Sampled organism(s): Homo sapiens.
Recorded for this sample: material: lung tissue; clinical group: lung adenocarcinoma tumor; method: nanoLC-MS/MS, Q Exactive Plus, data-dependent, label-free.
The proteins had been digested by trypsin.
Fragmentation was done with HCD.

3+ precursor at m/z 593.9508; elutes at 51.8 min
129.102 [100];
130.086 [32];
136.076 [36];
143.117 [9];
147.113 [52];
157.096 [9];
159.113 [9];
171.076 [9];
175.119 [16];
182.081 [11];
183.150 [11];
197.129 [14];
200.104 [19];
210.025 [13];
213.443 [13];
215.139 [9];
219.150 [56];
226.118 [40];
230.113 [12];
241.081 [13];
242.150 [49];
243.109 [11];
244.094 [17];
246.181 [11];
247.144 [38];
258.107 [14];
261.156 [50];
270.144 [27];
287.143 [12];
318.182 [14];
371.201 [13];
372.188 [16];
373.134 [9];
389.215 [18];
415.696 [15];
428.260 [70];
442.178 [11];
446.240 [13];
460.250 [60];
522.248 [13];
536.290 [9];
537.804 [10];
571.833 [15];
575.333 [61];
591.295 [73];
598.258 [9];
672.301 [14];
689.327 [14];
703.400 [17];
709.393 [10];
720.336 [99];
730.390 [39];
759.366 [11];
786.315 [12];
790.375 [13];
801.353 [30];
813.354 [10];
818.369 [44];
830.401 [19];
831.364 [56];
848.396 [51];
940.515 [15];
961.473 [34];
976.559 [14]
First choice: VFAQNEEIQEMAQNK selected as M+1, high
Theoretical neutral mass: 1777.8305 Da
Bond coverage: 12 of 14
Protein: Anterior gradient protein 3 (AGR3, Q8TD06)
Taxon: Homo sapiens
Labelled peaks: 129.102 y1-H2O; 130.086 y1-NH3; 147.113 y1; 200.104 int. AQ; 219.150 a2; 230.113 int. QE-CO; 242.150 int. IQ; 243.109 int. QN; 244.094 int. NE; 247.144 b2; 258.107 int. QE; 261.156 y2; 318.182 b3; 371.201 y3-H2O; 372.188 y3-NH3; 373.134 int. NEE; 389.215 y3; 415.696 y7-H2O++; 446.240 b4; 460.250 y4; 591.295 y5; 672.301 b6-NH3; 689.327 b6; 720.336 y6; 790.375 a7; 818.369 b7; 831.364 y7-NH3; 848.396 y7; 961.473 y8